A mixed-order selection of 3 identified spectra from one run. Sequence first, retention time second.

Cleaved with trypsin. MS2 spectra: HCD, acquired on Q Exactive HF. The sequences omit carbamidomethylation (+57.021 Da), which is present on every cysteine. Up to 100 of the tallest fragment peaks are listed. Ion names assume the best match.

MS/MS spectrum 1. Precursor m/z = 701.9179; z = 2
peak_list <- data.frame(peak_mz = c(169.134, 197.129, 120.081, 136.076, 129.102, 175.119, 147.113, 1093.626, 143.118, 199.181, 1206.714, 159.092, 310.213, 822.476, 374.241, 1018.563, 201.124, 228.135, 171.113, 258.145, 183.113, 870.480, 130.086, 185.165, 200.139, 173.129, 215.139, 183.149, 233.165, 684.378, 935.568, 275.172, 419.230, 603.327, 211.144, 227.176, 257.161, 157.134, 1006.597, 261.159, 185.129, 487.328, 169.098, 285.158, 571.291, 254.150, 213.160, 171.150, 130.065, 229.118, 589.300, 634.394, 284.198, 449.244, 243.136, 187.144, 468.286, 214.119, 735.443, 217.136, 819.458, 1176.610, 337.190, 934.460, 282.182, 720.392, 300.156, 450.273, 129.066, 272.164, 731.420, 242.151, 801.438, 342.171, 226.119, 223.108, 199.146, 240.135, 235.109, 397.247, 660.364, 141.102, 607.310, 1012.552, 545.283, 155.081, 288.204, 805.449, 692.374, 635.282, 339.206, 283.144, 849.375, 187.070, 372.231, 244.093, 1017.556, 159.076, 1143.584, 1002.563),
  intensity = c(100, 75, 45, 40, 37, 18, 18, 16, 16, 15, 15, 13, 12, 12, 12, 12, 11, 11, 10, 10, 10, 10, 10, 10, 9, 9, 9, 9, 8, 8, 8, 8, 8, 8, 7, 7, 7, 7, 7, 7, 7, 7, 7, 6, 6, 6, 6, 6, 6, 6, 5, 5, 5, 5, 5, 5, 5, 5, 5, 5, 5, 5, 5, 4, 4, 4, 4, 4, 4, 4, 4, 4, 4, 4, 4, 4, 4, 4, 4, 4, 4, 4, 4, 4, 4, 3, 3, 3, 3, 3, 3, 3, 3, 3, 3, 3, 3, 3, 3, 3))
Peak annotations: 147.113 -> y1 +K, 275.172 -> y2 +Q, 374.241 -> y3 +V, 487.328 -> y4 +I, 634.394 -> y5 +F, 735.443 -> y6 +T, 822.476 -> y7 +S, 935.568 -> y8 +L, 1006.597 -> y9 +A, 1093.626 -> y10 +S, 1206.714 -> y11 +L, 197.129 -> b2 +PV, 310.213 -> b3 +L, 397.247 -> b4 +S, 468.286 -> b5 +A, 129.102 -> y1-H2O, 130.086 -> y1-NH3, 257.161 -> y2-H2O, 258.145 -> y2-NH3, 805.449 -> y7-NH3, 450.273 -> b5-H2O, 169.134 -> a2, 157.134 -> int. AL-CO, 159.076 -> int. SA, 173.129 -> int. LS-CO, 183.113 -> int. LS-H2O, 185.129 -> int. AL, 185.165 -> int. VL-CO, 200.139 -> int. VQ-CO, 201.124 -> int. LS, 213.160 -> int. VL, 228.135 -> int. VQ, 233.165 -> int. FI-CO, 254.150 -> int. LSA-H2O, 261.159 -> int. FI, 272.164 -> int. LSA, 449.244 -> int. LSTF, 120.081 -> imm(F)
Call: PVLSALSTFIVQK 0.99
tR = 41.6 min

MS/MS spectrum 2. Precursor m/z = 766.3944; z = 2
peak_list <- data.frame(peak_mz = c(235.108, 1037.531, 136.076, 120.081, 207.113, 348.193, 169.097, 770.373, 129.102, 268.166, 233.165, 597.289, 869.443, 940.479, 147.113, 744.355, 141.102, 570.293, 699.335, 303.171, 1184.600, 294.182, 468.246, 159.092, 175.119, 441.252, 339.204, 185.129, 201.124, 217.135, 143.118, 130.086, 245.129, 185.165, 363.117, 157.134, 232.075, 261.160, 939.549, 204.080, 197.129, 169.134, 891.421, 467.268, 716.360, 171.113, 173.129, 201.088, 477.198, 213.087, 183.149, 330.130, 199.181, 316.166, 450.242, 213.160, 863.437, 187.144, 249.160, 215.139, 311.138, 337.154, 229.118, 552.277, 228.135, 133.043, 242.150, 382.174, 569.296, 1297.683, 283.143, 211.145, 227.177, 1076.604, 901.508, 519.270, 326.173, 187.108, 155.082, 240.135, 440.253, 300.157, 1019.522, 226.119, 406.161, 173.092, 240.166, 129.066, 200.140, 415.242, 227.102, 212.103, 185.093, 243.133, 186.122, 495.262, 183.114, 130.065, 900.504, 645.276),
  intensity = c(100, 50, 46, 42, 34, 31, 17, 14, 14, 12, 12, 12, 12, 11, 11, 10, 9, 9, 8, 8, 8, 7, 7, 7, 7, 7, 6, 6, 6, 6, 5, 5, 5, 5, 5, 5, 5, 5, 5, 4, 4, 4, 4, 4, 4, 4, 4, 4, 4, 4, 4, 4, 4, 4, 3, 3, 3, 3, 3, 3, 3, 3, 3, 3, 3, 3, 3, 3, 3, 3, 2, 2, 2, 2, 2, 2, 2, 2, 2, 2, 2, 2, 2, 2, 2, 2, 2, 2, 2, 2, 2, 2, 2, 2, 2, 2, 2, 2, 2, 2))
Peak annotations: 147.113 -> y1 +K, 294.182 -> y2 +F, 441.252 -> y3 +F, 570.293 -> y4 +E, 699.335 -> y5 +E, 770.373 -> y6 +A, 869.443 -> y7 +V, 940.479 -> y8 +A, 1037.531 -> y9 +P, 519.270 -> y9(2+), 1184.600 -> y10 +F, 1297.683 -> y11 +L, 235.108 -> b2 +YA, 348.193 -> b3 +L, 495.262 -> b4 +F, 129.102 -> y1-H2O, 130.086 -> y1-NH3, 552.277 -> y4-H2O, 1019.522 -> y9-H2O, 207.113 -> a2, 467.268 -> a4, 141.102 -> int. PA-CO, 143.118 -> int. AV-CO, 157.134 -> int. AL-CO, 169.097 -> int. PA, 171.113 -> int. AV, 173.092 -> int. AE-CO, 185.129 -> int. AL, 201.088 -> int. AE, 217.135 -> int. FP-CO, 233.165 -> int. LF-CO, 242.150 -> int. AVA, 245.129 -> int. FP, 261.160 -> int. LF, 268.166 -> int. PAV, 300.157 -> int. VAE, 316.166 -> int. FPA, 330.130 -> int. AEE, 339.204 -> int. PAVA, 406.161 -> int. EEF, 468.246 -> int. PAVAE, 477.198 -> int. AEEF, 597.289 -> int. PAVAEE, 120.081 -> imm(F), 136.076 -> imm(Y)
Call: YALFPAVAEEFFK 0.99
tR = 48.1 min

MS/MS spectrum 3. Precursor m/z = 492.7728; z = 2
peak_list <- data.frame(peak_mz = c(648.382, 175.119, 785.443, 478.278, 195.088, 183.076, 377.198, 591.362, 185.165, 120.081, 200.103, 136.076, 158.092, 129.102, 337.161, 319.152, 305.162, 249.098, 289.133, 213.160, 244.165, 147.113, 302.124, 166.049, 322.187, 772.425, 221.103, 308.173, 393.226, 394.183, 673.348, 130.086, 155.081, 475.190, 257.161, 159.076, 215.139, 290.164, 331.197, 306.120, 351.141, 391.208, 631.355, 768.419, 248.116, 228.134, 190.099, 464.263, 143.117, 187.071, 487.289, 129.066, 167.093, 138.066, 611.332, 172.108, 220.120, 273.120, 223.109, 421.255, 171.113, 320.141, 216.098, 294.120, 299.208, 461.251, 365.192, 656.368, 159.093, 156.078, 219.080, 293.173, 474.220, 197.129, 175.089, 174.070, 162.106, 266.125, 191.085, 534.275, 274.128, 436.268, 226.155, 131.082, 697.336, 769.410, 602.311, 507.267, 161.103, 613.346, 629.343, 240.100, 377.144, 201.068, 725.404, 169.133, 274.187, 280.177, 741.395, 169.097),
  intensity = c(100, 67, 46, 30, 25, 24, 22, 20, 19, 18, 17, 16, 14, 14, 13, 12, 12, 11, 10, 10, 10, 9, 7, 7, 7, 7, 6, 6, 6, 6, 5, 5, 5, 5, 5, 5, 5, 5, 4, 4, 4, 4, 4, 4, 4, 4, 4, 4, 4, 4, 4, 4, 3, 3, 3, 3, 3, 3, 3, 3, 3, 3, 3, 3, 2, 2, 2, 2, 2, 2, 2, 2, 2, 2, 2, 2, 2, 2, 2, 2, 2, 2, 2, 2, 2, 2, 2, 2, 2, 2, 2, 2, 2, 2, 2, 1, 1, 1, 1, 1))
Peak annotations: 175.119 -> y1 +R, 322.187 -> y2 +F, 421.255 -> y3 +V, 478.278 -> y4 +G, 591.362 -> y5 +I, 648.382 -> y6 +G, 785.443 -> y7 +H, 393.226 -> y7(2+), 200.103 -> b2 +AQ, 337.161 -> b3 +H, 394.183 -> b4 +G, 507.267 -> b5 +I, 158.092 -> y1-NH3, 305.162 -> y2-NH3, 461.251 -> y4-NH3, 631.355 -> y6-NH3, 768.419 -> y7-NH3, 183.076 -> b2-NH3, 319.152 -> b3-H2O, 172.108 -> a2, 143.117 -> int. GI-CO, 167.093 -> int. HG-CO, 171.113 -> int. GI, 195.088 -> int. HG, 228.134 -> int. GIG, 266.125 -> int. QH, 308.173 -> int. HGI, 365.192 -> int. HGIG, 120.081 -> imm(F)
Call: AQHGIGVFR 0.99
tR = 19.2 min